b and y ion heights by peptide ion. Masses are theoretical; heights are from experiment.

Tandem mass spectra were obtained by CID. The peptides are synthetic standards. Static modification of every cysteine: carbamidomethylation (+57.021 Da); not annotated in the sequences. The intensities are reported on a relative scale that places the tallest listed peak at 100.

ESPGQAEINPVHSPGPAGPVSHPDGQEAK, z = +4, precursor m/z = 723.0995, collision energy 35
217.082 1% b_2;
218.150 1% y_2;
238.129 1% y_4^2+;
294.475 1% y_8^3+;
314.135 1% b_3;
324.153 1% y_6^2+;
347.193 1% y_3;
356.509 1% y_10^3+;
371.156 1% b_4;
372.680 1% y_7^2+;
388.860 1% y_11^3+;
407.867 1% y_12^3+;
431.546 1% y_13^3+;
441.209 1% y_8^2+;
463.897 2% y_14^3+;
475.251 1% y_4;
482.904 3% y_15^3+;
499.215 1% b_5;
515.255 1% y_16^3+;
532.273 1% y_5;
534.259 1% y_10^2+;
570.252 2% b_6;
582.786 1% y_11^2+;
589.952 10% y_18^3+;
611.297 2% y_12^2+;
646.815 1% y_13^2+;
647.299 1% y_6;
655.326 33% y_20^3+;
673.820 6% b_13^2+;
693.340 35% y_21^3+;
695.341 6% y_14^2+;
699.294 2% b_7;
716.015 1% b_22^3+;
731.035 6% y_22^3+;
744.352 5% y_7;
748.366 1% b_23^3+;
750.857 1% b_15^2+;
772.379 24% y_16^2+;
774.049 63% y_23^3+;
786.708 1% b_24^3+;
797.728 100% y_24^3+;
805.716 1% b_25^3+;
812.378 1% b_8;
815.895 8% y_17^2+;
834.902 3% b_17^2+;
840.414 6% y_25^3+;
848.402 2% b_26^3+;
859.421 7% y_26^3+;
863.413 1% b_18^2+;
881.411 1% y_8;
884.424 8% y_18^2+;
891.772 37% y_27^3+;
915.095 1% b_28^3+;
926.421 2% b_9;
933.958 1% y_19^2+;
961.474 1% b_20^2+;
968.443 1% y_9;
982.485 1% y_20^2+;
1004.990 1% b_21^2+;
1023.474 1% b_10;
1039.506 1% y_21^2+;
1073.519 1% b_22^2+;
1122.543 1% b_11;
1160.569 1% y_23^2+;
1164.564 1% y_11;
1179.559 1% b_24^2+;
1221.586 1% y_12;
1259.601 1% b_12;
1288.628 1% y_26^2+;
1346.634 1% b_13;
1443.686 1% b_14;
1500.708 1% b_15

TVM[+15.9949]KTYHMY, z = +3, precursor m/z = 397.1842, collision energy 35
182.081 64% y_1;
201.123 13% b_2;
238.631 1% b_4^2+;
289.154 1% b_5^2+;
307.126 4% y_4^2+;
313.122 5% y_2;
348.159 2% b_3;
357.649 4% y_5^2+;
421.697 2% y_6^2+;
439.215 12% b_7^2+;
450.181 1% y_3;
476.254 1% b_4;
495.215 100% y_7^2+;
504.736 15% b_8^2+;
544.749 19% y_8^2+;
577.301 1% b_5;
613.244 11% y_4;
714.292 1% y_5;
740.365 1% b_6;
842.387 1% y_6;
877.424 1% b_7

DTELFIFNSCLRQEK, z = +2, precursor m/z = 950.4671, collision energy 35
276.155 1% y_2;
346.124 10% b_3;
404.214 3% y_3;
459.209 13% b_4;
460.735 1% y_7^2+;
560.315 16% y_4;
591.290 4% y_9^2+;
606.277 21% b_5;
647.832 11% y_10^2+;
673.399 9% y_5;
719.361 13% b_6;
721.366 26% y_11^2+;
748.864 1% b_12^2+;
777.909 36% y_12^2+;
812.893 1% b_13^2+;
833.430 16% y_6;
842.430 13% y_13^2+;
866.429 6% b_7;
877.414 4% b_14^2+;
892.954 99% y_14^2+;
920.462 27% y_7;
980.472 2% b_8;
1034.505 46% y_8;
1067.504 3% b_9;
1181.573 100% y_9;
1227.535 1% b_10;
1294.657 49% y_10;
1340.619 2% b_11;
1441.726 25% y_11;
1496.720 9% b_12;
1554.810 3% y_12;
1624.779 5% b_13;
1683.852 1% y_13;
1753.821 10% b_14

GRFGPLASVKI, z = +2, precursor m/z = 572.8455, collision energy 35
214.130 1% b_2;
258.140 1% b_5^2+;
259.171 1% y_5^2+;
260.197 18% y_2;
315.713 1% y_6^2+;
350.200 1% b_7^2+;
359.265 3% y_3;
361.198 1% b_3;
364.239 1% y_7^2+;
392.750 1% y_8^2+;
393.716 3% b_8^2+;
418.220 2% b_4;
443.251 3% b_9^2+;
446.297 6% y_4;
466.284 1% y_9^2+;
507.298 6% b_10^2+;
515.273 1% b_5;
544.335 1% y_10^2+;
628.357 8% b_6;
630.419 1% y_6;
699.394 16% b_7;
727.471 1% y_7;
784.493 1% y_8;
786.426 17% b_8;
885.494 100% b_9;
931.561 3% y_9;
1013.589 3% b_10

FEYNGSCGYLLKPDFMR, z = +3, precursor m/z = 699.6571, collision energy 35
227.118 1% y_3^2+;
277.118 9% b_2;
306.159 1% y_2;
333.157 1% y_5^2+;
397.205 1% y_6^2+;
440.182 2% b_3;
453.228 2% y_3;
510.289 1% y_8^2+;
554.225 1% b_4;
568.255 1% y_4;
591.821 1% y_9^2+;
611.246 1% b_5;
665.308 7% y_5;
700.347 1% y_11^2+;
716.832 1% b_12^2+;
743.863 7% y_12^2+;
765.358 1% b_13^2+;
772.373 20% y_13^2+;
793.403 1% y_6;
822.872 1% b_14^2+;
829.395 27% y_14^2+;
858.309 1% b_7;
896.406 1% b_15^2+;
906.487 1% y_7;
910.927 100% y_15^2+;
915.330 1% b_8;
961.926 1% b_16^2+;
1019.571 1% y_8;
1078.393 1% b_9;
1182.634 1% y_9;
1191.478 1% b_10;
1239.655 1% y_10;
1304.562 1% b_11;
1432.657 1% b_12

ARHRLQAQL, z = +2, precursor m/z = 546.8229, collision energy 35
228.146 13% b_2;
260.160 4% y_2;
261.156 4% b_4^2+;
317.698 8% b_5^2+;
331.198 6% y_3;
364.724 7% y_6^2+;
365.204 7% b_3;
381.728 15% b_6^2+;
417.246 37% b_7^2+;
433.254 7% y_7^2+;
459.256 10% y_4;
481.276 100% b_8^2+;
511.304 6% y_8^2+;
521.306 18% b_4;
572.340 3% y_5;
634.390 3% b_5;
728.441 12% y_6;
762.448 1% b_6;
833.485 1% b_7;
865.500 55% y_7;
961.544 1% b_8